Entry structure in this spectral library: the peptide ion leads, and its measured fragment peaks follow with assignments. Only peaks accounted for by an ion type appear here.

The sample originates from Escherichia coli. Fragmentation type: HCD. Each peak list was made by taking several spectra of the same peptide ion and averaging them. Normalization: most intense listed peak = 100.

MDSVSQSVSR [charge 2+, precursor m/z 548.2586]
[84.045,8] immonium Q-NH3
[101.071,6] immonium Q
[104.053,65] immonium M
[158.092,5] y1-NH3
[175.119,20] y1
[203.066,5] int DS
[219.079,22] a2
[229.064,3] b2-H2O
[245.124,3] y2-NH3
[247.074,50] b2
[256.129,6] int SVS-H2O
[262.150,10] y2
[274.139,3] int SVS
[316.095,36] b3-H2O
[334.106,24] b3
[361.217,6] y3
[415.163,3] b4-H2O
[448.250,20] y4
[576.309,15] y5
[663.341,100] y6
[762.411,16] y7
[849.442,32] y8
[964.469,15] y9
Probability correct: 0.99

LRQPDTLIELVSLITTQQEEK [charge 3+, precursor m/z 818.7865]
[258.146,14] y2-H2O
[469.279,25] b8(2+)
[533.262,16] y4
[533.798,51] b9(2+)
[590.344,30] b10(2+)
[661.320,14] y5
[674.386,16] b12-H2O(2+)
[711.382,41] b6
[762.365,31] y6
[824.466,35] b7
[863.413,72] y7
[937.552,24] b8
[976.497,60] y8
[1066.583,100] b9
[1089.584,17] y9
[1176.613,44] y10
[1179.665,33] b10
[1275.676,11] y11
[1347.766,15] b12-H2O
Probability correct: 0.99